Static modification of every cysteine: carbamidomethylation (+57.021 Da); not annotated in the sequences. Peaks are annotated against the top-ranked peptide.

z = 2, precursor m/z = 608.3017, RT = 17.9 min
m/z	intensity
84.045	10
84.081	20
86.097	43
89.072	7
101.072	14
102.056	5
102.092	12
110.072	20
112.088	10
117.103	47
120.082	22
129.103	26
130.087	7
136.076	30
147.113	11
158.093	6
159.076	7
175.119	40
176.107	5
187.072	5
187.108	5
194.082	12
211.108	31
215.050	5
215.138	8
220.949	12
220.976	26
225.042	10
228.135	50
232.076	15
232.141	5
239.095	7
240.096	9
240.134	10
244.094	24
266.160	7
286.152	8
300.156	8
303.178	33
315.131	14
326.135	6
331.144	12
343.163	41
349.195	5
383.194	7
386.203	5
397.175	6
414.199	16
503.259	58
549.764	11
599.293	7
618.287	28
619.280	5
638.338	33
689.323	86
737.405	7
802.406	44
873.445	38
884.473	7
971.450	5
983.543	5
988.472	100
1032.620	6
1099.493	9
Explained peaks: 175.119: y1; 303.178: y2; 503.259: y4; 618.287: y5; 689.323: y6; 802.406: y7; 873.445: y8; 988.472: y9; 228.135: b2; 343.163: b3; 414.199: b4; 158.093: y1-NH3; 286.152: y2-NH3; 971.450: y9-NH3; 549.764: y10-H2O++; 211.108: b2-NH3; 326.135: b3-NH3; 397.175: b4-NH3; 386.203: a4; 599.293: prec-H2O++; 159.076: int(DA-CO); 187.072: int(DA); 244.094: int(QD); 300.156: int(DAI); 315.131: int(QDA); 84.045: imm E-H2O; 86.097: imm L/I; 101.072: imm Q; 102.056: imm E; 112.088: imm R-NH3
What it could be: {"VQDAIADAEQR": "99%"}
Molecular formula: C49H82N16O20; Theoretical neutral mass: 1214.5891 Da; Intensity explained: 64%; Bond coverage: 8 of 10; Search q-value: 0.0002; Organism: Homo sapiens; Measured neutral mass: 1214.589 Da; Cleavage: one end was not made by the enzyme; Order not shown by the fragments: V1-Q2, A8-E9

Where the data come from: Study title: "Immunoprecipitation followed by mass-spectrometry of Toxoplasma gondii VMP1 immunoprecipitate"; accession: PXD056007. The sample was prepared from Toxoplasma gondii RH. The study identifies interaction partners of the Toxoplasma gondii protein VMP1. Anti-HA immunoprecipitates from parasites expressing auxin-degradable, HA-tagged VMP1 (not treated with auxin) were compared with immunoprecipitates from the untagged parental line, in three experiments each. Sample conditions: strain: RH TIR1; material: tachyzoites grown in human foreskin fibroblasts; genotype: VMP1 auxin-inducible degron, HA-tagged; treatment: no auxin (IAA); time: 48 h post-infection; extract: anti-HA immunoprecipitate. Enzyme: trypsin. Instrument: Q Exactive HF (fragmentation by HCD).